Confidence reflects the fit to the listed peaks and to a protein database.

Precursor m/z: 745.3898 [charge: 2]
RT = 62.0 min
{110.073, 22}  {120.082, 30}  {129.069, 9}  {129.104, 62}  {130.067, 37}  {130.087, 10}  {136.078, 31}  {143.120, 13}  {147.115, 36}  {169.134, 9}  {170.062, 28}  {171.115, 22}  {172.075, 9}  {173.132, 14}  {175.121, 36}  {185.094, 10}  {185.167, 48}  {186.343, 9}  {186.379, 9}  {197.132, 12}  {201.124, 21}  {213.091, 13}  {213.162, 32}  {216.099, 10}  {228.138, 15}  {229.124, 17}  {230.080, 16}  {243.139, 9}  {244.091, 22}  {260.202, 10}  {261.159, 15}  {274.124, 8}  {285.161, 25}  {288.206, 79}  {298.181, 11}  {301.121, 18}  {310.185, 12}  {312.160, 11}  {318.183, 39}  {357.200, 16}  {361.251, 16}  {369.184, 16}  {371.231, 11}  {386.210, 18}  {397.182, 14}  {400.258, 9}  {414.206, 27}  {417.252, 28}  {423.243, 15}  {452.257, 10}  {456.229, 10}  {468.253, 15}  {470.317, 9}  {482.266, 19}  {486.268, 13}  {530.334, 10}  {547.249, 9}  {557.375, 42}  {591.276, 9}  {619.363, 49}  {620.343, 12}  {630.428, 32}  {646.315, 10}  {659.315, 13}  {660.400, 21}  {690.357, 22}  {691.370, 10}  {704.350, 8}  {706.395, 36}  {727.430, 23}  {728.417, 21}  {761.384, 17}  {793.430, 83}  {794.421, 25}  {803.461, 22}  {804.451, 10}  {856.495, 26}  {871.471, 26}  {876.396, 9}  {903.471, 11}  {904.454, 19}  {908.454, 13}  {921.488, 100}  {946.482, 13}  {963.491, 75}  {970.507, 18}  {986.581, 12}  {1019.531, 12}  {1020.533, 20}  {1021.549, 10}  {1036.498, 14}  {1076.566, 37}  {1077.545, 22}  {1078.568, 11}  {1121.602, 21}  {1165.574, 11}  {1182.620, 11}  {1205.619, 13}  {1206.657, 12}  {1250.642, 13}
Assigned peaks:
  963.491 y8+
  129.104 y1-H2O+
  318.183 y3+
  1076.566 y9+
  147.115 y1+
  417.252 y4+
  414.206 b4+
  285.161 b3+
  690.357 y6+
  171.115 b2+
  803.461 y7+
  386.210 a4+
  261.159 y2+
  397.182 b4-NH3+
  143.120 a2+
  1205.619 y10+
  530.334 y5+
  130.087 y1-NH3+
Best candidate: LGNEIC[+57.0215]LC[+57.0215]IVGNK
Certainty: very high
Lower-ranked matches: none found
Theoretical neutral mass: 1488.7429 Da; Error: +14.9 ppm; Matched intensity: 23%; Backbone bonds with an ion: 11 of 12; Measured neutral mass: 1488.765 Da; Specificity: one end was not made by the enzyme

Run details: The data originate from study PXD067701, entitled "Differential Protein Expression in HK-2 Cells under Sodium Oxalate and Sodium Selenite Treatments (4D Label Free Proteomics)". Sample species: Homo sapiens. Conditions of this sample: strain: HK-2; material: cells; treatment: sodium oxalate. Enzyme: trypsin. Setup: Q Exactive, HCD.